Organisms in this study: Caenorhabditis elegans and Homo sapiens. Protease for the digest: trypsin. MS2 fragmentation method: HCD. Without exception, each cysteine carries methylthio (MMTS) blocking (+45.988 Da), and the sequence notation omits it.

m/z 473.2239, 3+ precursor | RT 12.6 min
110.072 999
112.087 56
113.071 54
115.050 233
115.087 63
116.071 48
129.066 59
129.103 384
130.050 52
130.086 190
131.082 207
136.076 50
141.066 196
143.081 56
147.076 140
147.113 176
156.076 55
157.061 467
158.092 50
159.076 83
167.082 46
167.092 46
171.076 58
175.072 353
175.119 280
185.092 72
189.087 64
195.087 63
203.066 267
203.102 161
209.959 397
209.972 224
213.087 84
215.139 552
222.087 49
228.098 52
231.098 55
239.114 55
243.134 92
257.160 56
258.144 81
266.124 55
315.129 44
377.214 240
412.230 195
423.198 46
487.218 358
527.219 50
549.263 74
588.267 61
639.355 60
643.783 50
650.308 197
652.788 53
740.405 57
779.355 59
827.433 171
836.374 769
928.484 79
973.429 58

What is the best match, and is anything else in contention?
LETTHGQ(deam)TGDTTR
Estimated confidence: confident, 99%

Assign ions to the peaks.
110.072 is Imm-H | 112.087 is Imm-R-17 | 131.082 is internal TG-28 | 141.066 is internal TG-18 | 158.092 is y1-17 | 159.076 is internal TG | 167.092 is internal HG-28 | 175.119 is y1 | 185.092 is internal TT-18 | 195.087 is internal HG | 203.102 is internal TT | 213.087 is internal ET-18 | 215.139 is a2 | 231.098 is internal ET | 239.114 is internal TH | 243.134 is b2 | 377.214 is y3 | 487.218 is y9^2 | 549.263 is y5 | 588.267 is y11^2 | 643.783 is y12-18^2 | 650.308 is y6 | 652.788 is y12^2 | 779.355 is y7 | 836.374 is y8 | 973.429 is y9

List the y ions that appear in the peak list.
y1, y3, y5, y6, y7, y8, y9, y11 and y12.

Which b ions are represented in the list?
b2.

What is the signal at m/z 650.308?
You are looking at y6 at m/z 650.308, which corresponds to the last 6 residues (TGDTTR), charge 1+.